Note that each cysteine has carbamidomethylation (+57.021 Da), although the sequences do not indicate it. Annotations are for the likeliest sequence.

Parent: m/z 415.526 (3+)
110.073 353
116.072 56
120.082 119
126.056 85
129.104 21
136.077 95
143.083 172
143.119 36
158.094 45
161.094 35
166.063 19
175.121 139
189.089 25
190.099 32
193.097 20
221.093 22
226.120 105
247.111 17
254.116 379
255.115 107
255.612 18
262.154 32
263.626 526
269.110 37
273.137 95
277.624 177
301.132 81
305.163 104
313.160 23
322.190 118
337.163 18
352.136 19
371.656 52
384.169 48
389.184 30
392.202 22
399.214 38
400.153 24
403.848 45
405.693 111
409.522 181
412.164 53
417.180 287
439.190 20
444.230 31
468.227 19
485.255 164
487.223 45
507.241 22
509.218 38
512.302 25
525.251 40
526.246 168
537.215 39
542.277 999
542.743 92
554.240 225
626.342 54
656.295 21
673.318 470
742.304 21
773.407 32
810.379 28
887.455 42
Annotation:
175.121,y1+ +R
322.190,y2+ +F
485.255,y3+ +Y
542.277,y4+ +G
673.318,y5+ +M
337.163,y5++
810.379,y6+ +H
405.693,y6++
487.223,y7++ +Y
158.094,y1-NH3+
305.163,y2-NH3+
468.227,y3-NH3+
525.251,y4-NH3+
656.295,y5-NH3+
542.743,y8-NH3++
254.116,b2-H2O+
417.180,b3-H2O+
554.240,b4-H2O+
277.624,b4-H2O++
742.304,b6-H2O+
371.656,b6-H2O++
116.072,a1+
409.522,prec-H2O+++
221.093,int GY
269.110,int HM
273.137,int YH-CO
301.132,int YH
352.136,int MGY
110.073,H immonium
120.082,F immonium
136.077,Y immonium
Peptide matches:
1) (+42.01)-TQYHMGYFR - 99%
Mods: acetylation on the N-terminus; Formula: C57H77N15O15S; Calculated monoisotopic mass: 1243.5444 Da; Explained intensity: 70%; Backbone bonds with an ion: 7 of 8; Protein: Histone PARylation factor 1 (HPF1, Q9NWY4); Residues: 125-133; Neutral mass: 1243.556 Da; Residues the ladder does not order: T1-Q2

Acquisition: Sample from Homo sapiens. Digestion: trypsin. Fragment ions were generated by HCD.